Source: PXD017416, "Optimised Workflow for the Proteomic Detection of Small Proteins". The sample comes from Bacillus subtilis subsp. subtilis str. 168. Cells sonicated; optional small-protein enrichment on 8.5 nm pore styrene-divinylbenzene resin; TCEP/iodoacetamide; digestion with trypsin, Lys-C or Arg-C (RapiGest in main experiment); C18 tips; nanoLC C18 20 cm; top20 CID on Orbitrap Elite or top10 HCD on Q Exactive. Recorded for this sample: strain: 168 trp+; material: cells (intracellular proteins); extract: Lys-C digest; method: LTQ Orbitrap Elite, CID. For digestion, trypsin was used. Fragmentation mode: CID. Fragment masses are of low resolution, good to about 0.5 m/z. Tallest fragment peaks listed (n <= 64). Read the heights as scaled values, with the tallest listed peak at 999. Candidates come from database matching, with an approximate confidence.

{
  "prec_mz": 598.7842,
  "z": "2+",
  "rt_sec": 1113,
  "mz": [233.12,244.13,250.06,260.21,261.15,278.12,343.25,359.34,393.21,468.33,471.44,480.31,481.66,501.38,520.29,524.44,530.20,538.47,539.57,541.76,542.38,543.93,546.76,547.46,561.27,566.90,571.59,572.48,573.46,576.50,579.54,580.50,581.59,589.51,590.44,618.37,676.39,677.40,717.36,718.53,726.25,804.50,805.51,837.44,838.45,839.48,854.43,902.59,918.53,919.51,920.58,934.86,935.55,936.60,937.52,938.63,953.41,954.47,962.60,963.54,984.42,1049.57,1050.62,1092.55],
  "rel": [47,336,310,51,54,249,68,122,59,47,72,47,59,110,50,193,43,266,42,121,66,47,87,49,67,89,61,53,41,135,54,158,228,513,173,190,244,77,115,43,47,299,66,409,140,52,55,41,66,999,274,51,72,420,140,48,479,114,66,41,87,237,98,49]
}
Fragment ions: 244.13 [y_2], 250.06 [a_2], 260.21 [b_2-H2O], 261.15 [b_2-NH3], 278.12 [b_2], 343.25 [y_3], 359.34 [y_6(2+)], 393.21 [b_3], 471.44 [y_4], 480.31 [b_4], 541.76 [y_9(2+)], 561.27 [b_5-H2O], 589.51 [parent-H2O(2+)], 618.37 [y_5], 717.36 [y_6], 718.53 [y_6 isotope], 726.25 [b_6], 804.50 [y_7], 805.51 [y_7 isotope], 854.43 [b_7], 919.51 [y_8], 920.58 [y_8 isotope], 953.41 [b_8], 954.47 [b_8 isotope]
Match: NYDSVM[Oxidation]QVPK, near certain
Formula: C51H81N13O18S
Monoisotopic mass: 1195.5543 Da
Bond coverage: 8 of 9
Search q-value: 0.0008
Organism: Bacillus subtilis
Cleavage: one end was not made by the enzyme